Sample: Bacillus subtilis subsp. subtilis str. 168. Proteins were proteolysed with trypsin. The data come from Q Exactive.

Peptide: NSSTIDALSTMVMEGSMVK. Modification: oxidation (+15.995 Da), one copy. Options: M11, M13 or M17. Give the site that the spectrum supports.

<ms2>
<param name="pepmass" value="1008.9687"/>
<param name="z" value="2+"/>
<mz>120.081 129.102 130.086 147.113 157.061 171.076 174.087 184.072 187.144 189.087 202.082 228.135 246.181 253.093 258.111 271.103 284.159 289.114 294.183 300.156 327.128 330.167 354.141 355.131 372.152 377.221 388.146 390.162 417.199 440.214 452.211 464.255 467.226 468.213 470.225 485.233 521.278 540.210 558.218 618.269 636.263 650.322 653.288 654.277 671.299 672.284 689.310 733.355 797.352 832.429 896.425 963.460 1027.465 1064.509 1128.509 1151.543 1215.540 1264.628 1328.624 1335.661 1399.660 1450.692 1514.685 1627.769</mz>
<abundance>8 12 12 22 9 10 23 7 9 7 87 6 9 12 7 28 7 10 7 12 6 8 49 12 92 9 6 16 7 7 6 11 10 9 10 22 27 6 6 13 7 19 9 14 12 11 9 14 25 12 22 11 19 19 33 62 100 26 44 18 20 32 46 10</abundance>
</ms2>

Judged by y7 at 797.352 and y8 at 896.425, the fit is to M13 and not to M11. y4 at 464.255, y5 at 521.278 and y6 at 650.322: consistent with M13, not with M17. So it is M13: NSSTIDALSTMVM[+15.9949]EGSMVK.

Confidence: 99%
Fragment ions:
  147.113 y1
  246.181 y2
  377.221 y3
  464.255 y4
  521.278 y5
  650.322 y6
  797.352 y7
  896.425 y8
  1027.465 y9
  1128.509 y10
  1215.540 y11
  1328.624 y12
  1399.660 y13
  1514.685 y14
  1627.769 y15
  202.082 b2
  289.114 b3
  390.162 b4
  618.269 b6
  689.310 b7
  129.102 y1-H2O
  130.086 y1-NH3
  733.355 y7-CH4SO
  963.460 y9-CH4SO
  1064.509 y10-CH4SO
  1151.543 y11-CH4SO
  1264.628 y12-CH4SO
  1335.661 y13-CH4SO
  1450.692 y14-CH4SO
  184.072 b2-H2O
  271.103 b3-H2O
  372.152 b4-H2O
  485.233 b5-H2O
  671.299 b7-H2O
  672.284 b7-NH3
  174.087 a2
  171.076 internal-ST-H2O
  189.087 internal-ST
  300.156 internal-IDA
  330.167 internal-TID
  417.199 internal-STID